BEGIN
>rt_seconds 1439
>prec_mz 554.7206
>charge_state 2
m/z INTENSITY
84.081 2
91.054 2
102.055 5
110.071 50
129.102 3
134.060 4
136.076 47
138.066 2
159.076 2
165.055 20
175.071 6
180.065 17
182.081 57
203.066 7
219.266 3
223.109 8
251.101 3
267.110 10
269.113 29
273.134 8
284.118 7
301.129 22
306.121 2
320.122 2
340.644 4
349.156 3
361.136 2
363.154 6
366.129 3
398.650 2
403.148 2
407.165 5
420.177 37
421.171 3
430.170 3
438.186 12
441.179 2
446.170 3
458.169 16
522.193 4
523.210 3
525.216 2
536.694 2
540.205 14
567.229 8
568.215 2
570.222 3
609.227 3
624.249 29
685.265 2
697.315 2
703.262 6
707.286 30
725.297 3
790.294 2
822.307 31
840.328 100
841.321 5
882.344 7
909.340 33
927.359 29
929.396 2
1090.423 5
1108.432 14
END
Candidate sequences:
1. HYHEGTDSY (prob. 99%)
Modified residues: none | Elemental formula: C48H61N13O18 | Explained intensity: 78% | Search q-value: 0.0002 | Source protein: V-type proton ATPase subunit D (ATP6V1D, Q9Y5K8) | Protein positions: 111-119 | Organism: Homo sapiens | Observed mass: 1107.427 Da
Assigned peaks: 840.328 b7; 182.081 y1; 110.071 imm. H; 136.076 imm. Y; 420.177 b3-H2O; 909.340 b8-H2O; 822.307 b7-H2O; 707.286 b6-H2O; 624.249 b5; 927.359 b8; 269.113 y2; 301.129 b2; 1108.432 precursor; 438.186 b3; 267.110 int. HE; 273.134 a2; 567.229 b4; 284.118 b4^2; 203.066 int. DS; 363.154 b6^2; 175.071 int. DS-CO; 102.055 imm. E; 251.101 y2-H2O; 725.297 b6; 430.170 int. YHE; 366.129 y3-H2O; 403.148 int. EGTD; 159.076 int. GT; 790.294 y7-H2O; 361.136 int. GTDS

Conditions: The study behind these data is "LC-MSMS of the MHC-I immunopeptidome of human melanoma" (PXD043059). In terms of species, the sample is from Homo sapiens. Sample conditions: extract: MHC class I immunoprecipitated peptides. Undigested sample; no protease applied. The mass spectrometer used for acquisition was orbitrap.